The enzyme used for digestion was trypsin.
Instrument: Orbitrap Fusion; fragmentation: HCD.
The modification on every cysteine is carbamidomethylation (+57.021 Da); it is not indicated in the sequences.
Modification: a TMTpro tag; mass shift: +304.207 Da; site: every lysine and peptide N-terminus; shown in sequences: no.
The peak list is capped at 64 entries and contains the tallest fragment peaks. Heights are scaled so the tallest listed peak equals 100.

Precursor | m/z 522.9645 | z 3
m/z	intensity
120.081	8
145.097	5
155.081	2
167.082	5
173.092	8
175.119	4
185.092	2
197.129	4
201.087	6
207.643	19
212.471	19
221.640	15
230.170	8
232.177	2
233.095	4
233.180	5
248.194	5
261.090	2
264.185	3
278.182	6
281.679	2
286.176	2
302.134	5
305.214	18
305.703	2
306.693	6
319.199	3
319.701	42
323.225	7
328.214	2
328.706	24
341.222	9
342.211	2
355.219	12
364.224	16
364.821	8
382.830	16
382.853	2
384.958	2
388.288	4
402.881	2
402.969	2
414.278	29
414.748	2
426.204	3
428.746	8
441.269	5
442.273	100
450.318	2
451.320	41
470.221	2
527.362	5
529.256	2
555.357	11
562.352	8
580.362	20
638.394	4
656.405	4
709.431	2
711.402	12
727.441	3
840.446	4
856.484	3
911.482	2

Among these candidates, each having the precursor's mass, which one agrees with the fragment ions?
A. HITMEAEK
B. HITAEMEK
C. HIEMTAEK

Answer: B

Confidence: very high, 99%
Peaks accounted for: y1 451.320 | y2 580.362 | y3 711.402 | y4 840.446 | y5 911.482 | b1 442.273 | b1++ 221.640 | b2 555.357 | b2++ 278.182 | b3 656.405 | b3++ 328.706 | b4 727.441 | b4++ 364.224 | b5 856.484 | b5++ 428.746 | y2-H2O 562.352 | y2-H2O++ 281.679 | b3-H2O 638.394 | b3-H2O++ 319.701 | b4-H2O 709.431 | b4-H2O++ 355.219 | a1 414.278 | a2 527.362 | internal-TA-CO 145.097 | internal-TA-H2O 155.081 | internal-TA 173.092 | internal-AE 201.087 | internal-EM-CO 233.095 | internal-EM 261.090 | internal-ITA 286.176 | internal-TAE 302.134 | cleaved tag 305.214